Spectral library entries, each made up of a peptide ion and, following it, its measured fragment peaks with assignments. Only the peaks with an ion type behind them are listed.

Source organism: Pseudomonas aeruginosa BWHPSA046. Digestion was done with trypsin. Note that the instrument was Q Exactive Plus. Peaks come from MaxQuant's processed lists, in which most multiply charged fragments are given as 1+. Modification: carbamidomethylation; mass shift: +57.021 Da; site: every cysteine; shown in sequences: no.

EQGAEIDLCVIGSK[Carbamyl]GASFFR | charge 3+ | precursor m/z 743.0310
175.1191 17 y1
240.0976 15 b2-H2O
258.1079 16 b2
297.1198 24 b3-H2O
322.1878 6 y2
368.1564 18 b4-H2O
389.1462 6 int(DLC)
469.2578 10 y3
488.2166 6 int(DLCV)
497.1989 17 b5-H2O
610.2820 13 b6-H2O
627.3245 11 y5
628.2930 7 b6
684.3462 97 y6
725.3087 13 b7-H2O
855.4493 10 y7
856.4045 11 b8
942.4788 22 y8
982.4742 48 y9-NH3
999.5008 100 y9
1016.4362 17 b9
1095.5593 19 y10-NH3
1112.5854 46 y10
1115.5035 12 b10
1211.6469 8 y11
1371.6881 6 y12
Posterior probability: 0.90

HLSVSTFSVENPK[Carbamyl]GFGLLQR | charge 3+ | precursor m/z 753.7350
159.1132 7 int(SV-CO)
175.1190 15 y1
187.1081 3 int(SV)
212.1033 4 int(NP)
223.1549 9 a2
251.1498 14 b2
269.1621 6 int(PK[Carbamyl])
303.1790 6 y2
338.1841 4 b3
416.2628 6 y3
437.2525 4 b4
506.2657 5 b5-H2O
586.3681 20 y5
607.3204 7 b6-H2O
625.3320 8 b6
641.3028 6 b12-NH3^2
733.4372 16 y6
772.3915 9 b7
773.4166 5 y7-NH3
790.4564 80 y7
841.4169 53 b8-H2O
859.4344 6 b8
922.4678 5 b17^2
930.5037 4 a9
940.4891 20 b9-H2O
944.5313 5 y8-NH3
958.4963 10 b9
961.5534 9 y8
1041.5844 45 y9-NH3
1058.6093 100 y9
1087.5406 27 b10
1155.6206 9 y10-NH3
1172.6583 5 y10
1201.5812 33 b11
1284.6765 4 y11-NH3
Posterior probability: 0.90